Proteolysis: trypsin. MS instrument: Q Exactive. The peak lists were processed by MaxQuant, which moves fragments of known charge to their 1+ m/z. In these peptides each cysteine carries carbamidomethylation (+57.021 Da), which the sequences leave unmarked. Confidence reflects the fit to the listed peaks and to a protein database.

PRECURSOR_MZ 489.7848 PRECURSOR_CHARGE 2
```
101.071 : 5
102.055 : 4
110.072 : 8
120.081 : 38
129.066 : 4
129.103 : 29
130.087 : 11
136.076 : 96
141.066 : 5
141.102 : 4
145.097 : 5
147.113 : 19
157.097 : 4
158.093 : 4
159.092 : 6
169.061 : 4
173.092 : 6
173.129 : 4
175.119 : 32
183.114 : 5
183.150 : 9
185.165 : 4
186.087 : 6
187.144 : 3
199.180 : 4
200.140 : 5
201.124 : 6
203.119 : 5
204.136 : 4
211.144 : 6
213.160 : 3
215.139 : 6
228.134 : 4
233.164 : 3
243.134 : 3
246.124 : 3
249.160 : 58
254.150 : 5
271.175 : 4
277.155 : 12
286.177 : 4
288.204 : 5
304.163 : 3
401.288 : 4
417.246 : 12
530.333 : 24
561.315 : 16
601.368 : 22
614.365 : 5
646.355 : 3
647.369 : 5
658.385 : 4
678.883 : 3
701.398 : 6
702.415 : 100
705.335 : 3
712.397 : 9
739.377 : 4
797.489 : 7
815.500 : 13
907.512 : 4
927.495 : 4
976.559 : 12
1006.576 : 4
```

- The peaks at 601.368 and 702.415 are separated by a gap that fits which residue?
  Gap of 101.047 observed, consistent with residue mass 101.048 for threonine (T).

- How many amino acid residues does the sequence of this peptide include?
  8 residues.

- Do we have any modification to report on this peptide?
  No reportable modification.

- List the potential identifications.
  YLTALLER
Chance of being right: 99%
Lower-ranked matches: -

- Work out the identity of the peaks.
  102.055 -> imm. E, 136.076 -> imm. Y, 145.097 -> internal TA-CO, 158.093 -> y1-NH3, 173.092 -> internal TA, 175.119 -> y1, 187.144 -> internal LT-CO, 215.139 -> internal LT, 243.134 -> internal LE, 249.160 -> a2, 277.155 -> b2, 286.177 -> internal LTA, 304.163 -> y2, 417.246 -> y3, 530.333 -> y4, 601.368 -> y5, 702.415 -> y6, 797.489 -> y7-H2O, 815.500 -> y7